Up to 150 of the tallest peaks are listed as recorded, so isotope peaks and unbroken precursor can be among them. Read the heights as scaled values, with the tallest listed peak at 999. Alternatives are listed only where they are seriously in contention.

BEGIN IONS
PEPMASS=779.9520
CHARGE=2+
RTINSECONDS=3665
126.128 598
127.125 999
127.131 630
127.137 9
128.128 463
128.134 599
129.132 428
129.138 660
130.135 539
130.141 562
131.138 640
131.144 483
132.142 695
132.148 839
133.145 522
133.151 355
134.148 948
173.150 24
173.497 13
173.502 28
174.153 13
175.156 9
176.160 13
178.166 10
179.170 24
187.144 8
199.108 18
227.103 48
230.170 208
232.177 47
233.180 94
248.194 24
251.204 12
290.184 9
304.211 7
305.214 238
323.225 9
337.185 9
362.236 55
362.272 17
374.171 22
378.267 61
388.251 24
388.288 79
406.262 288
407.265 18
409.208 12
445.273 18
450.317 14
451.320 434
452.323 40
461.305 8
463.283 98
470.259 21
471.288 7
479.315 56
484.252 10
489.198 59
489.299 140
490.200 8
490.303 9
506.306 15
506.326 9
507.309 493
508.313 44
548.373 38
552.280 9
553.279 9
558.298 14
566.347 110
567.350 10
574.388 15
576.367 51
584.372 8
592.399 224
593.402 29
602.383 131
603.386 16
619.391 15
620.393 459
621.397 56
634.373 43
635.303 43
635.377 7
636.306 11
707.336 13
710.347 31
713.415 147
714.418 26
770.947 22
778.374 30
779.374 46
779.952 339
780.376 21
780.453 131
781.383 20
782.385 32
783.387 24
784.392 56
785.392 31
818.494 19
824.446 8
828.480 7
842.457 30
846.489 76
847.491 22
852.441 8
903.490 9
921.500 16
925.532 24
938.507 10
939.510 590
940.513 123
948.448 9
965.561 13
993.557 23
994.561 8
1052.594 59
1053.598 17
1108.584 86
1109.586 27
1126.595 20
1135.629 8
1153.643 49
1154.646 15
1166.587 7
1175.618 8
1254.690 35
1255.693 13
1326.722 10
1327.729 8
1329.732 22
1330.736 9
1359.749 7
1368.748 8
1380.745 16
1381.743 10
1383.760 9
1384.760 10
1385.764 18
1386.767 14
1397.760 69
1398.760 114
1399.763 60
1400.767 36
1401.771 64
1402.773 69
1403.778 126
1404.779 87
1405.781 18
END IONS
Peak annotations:
- 126.128: reporter ion
- 127.125: reporter ion
- 127.131: reporter ion
- 127.137: reporter ion
- 128.128: reporter ion
- 128.134: reporter ion
- 129.132: reporter ion
- 129.138: reporter ion
- 130.135: reporter ion
- 130.141: reporter ion
- 131.138: reporter ion
- 131.144: reporter ion
- 132.142: reporter ion
- 132.148: reporter ion
- 133.145: reporter ion
- 133.151: reporter ion
- 134.148: reporter ion
- 199.108: PE-CO internal
- 227.103: PE internal
- 305.214: whole tag
- 374.171: PEF internal
- 378.267: a(1)
- 406.262: b(1)
- 407.265: b(1) 13C
- 451.320: y(1)
- 452.323: y(1) 13C
- 470.259: y(5)^2
- 479.315: a(2)
- 489.198: PEFD internal
- 489.299: b(2)-H2O
- 490.200: PEFD internal 13C
- 490.303: b(2)-H2O 13C
- 507.309: b(2)
- 508.313: b(2) 13C
- 566.347: y(2)
- 567.350: y(2) 13C
- 592.399: a(3)
- 593.402: a(3) 13C
- 602.383: b(3)-H2O
- 603.386: b(3)-H2O 13C
- 620.393: b(3)
- 621.397: b(3) 13C
- 713.415: y(3)
- 714.418: y(3) 13C
- 770.947: parent-H2O^2
- 779.952: parent^2
- 780.453: parent^2 13C
- 818.494: a(5)
- 824.446: y(4)-H2O
- 828.480: b(5)-H2O
- 842.457: y(4)
- 846.489: b(5)
- 847.491: b(5) 13C
- 921.500: y(5)-H2O
- 939.510: y(5)
- 940.513: y(5) 13C
- 965.561: a(6)
- 993.557: b(6)
- 994.561: b(6) 13C
- 1052.594: y(6)
- 1053.598: y(6) 13C
- 1108.584: b(7)
- 1109.586: b(7) 13C
- 1135.629: y(7)-H2O
- 1153.643: y(7)
- 1154.646: y(7) 13C
Candidates:
* [TMTpro]-TTLPEFDK[TMTpro]	almost certain
Modifications: a TMTpro tag on the N-terminus and a TMTpro tag on K8; Molecular formula: C59[13C]14H117N11[15N]4O21; Monoisotopic mass: 1557.8900 Da; Mass error: -0.3 ppm; Share of listed intensity explained: 86%; Cleavages seen: 7 of 7; Observed mass: 1557.889 Da

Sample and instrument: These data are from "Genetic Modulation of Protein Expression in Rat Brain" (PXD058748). The sample analysed here came from Rattus norvegicus. Conditions of this sample: material: whole brain. For digestion, trypsin was used. The measurements used Orbitrap Fusion as the mass spectrometer and HCD for fragmentation.